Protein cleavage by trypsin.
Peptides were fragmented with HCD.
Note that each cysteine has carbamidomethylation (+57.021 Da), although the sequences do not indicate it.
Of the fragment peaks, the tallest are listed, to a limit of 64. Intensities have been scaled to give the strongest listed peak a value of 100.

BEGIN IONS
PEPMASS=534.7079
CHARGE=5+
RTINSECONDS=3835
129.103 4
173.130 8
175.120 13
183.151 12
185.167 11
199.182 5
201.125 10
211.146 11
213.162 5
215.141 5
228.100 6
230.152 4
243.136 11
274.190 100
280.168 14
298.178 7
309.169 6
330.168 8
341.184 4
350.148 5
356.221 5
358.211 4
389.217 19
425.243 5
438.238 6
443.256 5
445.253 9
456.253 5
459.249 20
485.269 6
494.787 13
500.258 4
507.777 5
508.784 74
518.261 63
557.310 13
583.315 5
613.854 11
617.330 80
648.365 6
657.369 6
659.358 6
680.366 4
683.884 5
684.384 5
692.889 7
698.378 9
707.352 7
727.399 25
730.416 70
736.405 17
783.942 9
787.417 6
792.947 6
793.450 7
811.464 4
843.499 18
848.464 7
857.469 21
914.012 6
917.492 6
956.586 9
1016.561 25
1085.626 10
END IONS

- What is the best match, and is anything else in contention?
  TKQPHDPLVPLSASIELILVEDVR (prob. 0.99)

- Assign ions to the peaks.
  173.130 [internal LS-CO]; 175.120 [y(1)]; 183.151 [internal PL-CO]; 185.167 [internal LV-CO]; 201.125 [internal LS]; 211.146 [internal PL]; 213.162 [internal LV]; 215.141 [internal IE-CO]; 230.152 [b(2)]; 243.136 [internal IE]; 274.190 [y(2)]; 280.168 [internal PLS-H2O]; 298.178 [internal PLS]; 309.169 [y(5) 2+]; 330.168 [internal SIE]; 341.184 [b(3)-NH3]; 350.148 [internal PHD]; 356.221 [internal IEL]; 358.211 [b(3)]; 389.217 [y(3)]; 425.243 [internal DPLV]; 438.238 [b(4)-NH3]; 443.256 [internal SIEL]; 456.253 [internal PLSAS]; 459.249 [b(8) 2+]; 508.784 [b(9) 2+]; 518.261 [y(4)]; 557.310 [b(10) 2+]; 613.854 [b(11) 2+]; 617.330 [y(5)]; 648.365 [b(12)-H2O 2+]; 657.369 [b(12) 2+]; 659.358 [internal PHDPLV]; 683.884 [b(13)-H2O 2+]; 684.384 [b(13)-H2O 2+ iso1]; 692.889 [b(13) 2+]; 707.352 [b(6)]; 727.399 [b(14)-H2O 2+]; 730.416 [y(6)]; 736.405 [b(14) 2+]; 783.942 [b(15)-H2O 2+]; 792.947 [b(15) 2+]; 793.450 [b(15) 2+ iso1]; 843.499 [y(7)]; 848.464 [b(16)-H2O 2+]; 857.469 [b(16) 2+]; 914.012 [b(17) 2+]; 917.492 [b(8)]; 956.586 [y(8)]; 1016.561 [b(9)]; 1085.626 [y(9)]

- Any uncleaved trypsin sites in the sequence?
  Uncut after K2; total 1.